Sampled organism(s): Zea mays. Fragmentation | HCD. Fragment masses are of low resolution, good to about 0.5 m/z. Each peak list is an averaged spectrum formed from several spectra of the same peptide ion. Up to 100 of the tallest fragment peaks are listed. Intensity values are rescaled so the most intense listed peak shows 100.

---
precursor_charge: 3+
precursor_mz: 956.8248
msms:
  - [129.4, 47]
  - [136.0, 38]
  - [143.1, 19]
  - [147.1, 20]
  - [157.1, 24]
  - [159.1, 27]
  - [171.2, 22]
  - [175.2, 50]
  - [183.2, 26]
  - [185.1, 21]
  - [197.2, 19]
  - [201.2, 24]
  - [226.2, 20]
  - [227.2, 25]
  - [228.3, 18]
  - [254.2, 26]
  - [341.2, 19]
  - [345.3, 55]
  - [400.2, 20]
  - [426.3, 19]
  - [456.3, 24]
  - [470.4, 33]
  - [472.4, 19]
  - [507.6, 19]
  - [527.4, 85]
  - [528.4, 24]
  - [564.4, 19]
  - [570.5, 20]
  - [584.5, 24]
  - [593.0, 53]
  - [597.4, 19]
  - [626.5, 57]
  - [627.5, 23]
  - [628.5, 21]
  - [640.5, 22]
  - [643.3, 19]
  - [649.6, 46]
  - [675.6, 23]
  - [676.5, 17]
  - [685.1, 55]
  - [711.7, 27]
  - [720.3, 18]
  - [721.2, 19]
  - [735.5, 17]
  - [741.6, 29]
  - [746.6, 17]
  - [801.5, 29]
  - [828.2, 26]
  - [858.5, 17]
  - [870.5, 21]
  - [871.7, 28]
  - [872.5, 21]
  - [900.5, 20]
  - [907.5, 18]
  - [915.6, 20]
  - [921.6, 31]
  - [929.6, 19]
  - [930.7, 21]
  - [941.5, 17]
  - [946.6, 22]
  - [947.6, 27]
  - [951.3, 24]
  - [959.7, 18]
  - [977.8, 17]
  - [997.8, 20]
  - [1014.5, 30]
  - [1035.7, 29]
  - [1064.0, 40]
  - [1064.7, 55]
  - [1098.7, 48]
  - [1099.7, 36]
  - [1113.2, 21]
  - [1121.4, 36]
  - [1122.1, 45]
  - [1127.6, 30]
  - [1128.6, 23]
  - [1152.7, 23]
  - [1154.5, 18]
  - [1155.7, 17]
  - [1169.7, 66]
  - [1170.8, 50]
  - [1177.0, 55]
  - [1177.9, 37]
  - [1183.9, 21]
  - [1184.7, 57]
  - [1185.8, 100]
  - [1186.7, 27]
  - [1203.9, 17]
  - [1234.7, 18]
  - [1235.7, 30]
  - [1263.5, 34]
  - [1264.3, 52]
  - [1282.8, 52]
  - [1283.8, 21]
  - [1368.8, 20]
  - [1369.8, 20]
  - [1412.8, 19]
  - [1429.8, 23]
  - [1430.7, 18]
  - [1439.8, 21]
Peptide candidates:
#1 RGATENGDGVGLGLAAFIANNEDVGPVVR, probability 99%
Molecular formula: C122H198N38O42 | Intensity explained: 45%
Assigned peaks:
- b3++, 143.1
- y1, 175.2
- b2-NH3, 197.2
- y4, 470.4
- y5, 527.4
- y5 isotope, 528.4
- b12++, 564.4
- b13++, 593.0
- y6, 626.5
- y6 isotope, 627.5
- b14-H2O++, 640.5
- b14++, 649.6
- b15++, 685.1
- y7, 741.6
- b8, 801.5
- b9, 858.5
- y8, 870.5
- y17++, 871.7
- b11, 1014.5
- b22++, 1064.7
- y10, 1098.7
- y10 isotope, 1099.7
- b23-H2O++, 1113.2
- b23++, 1122.1
- b12, 1127.6
- b12 isotope, 1128.6
- y11-NH3, 1152.7
- y11, 1169.7
- y11 isotope, 1170.8
- b13, 1184.7
- y12, 1282.8
- y12 isotope, 1283.8
- b15, 1368.8
- b15 isotope, 1369.8
- y13-NH3, 1412.8
- y13, 1429.8
- y13 isotope, 1430.7
- b16, 1439.8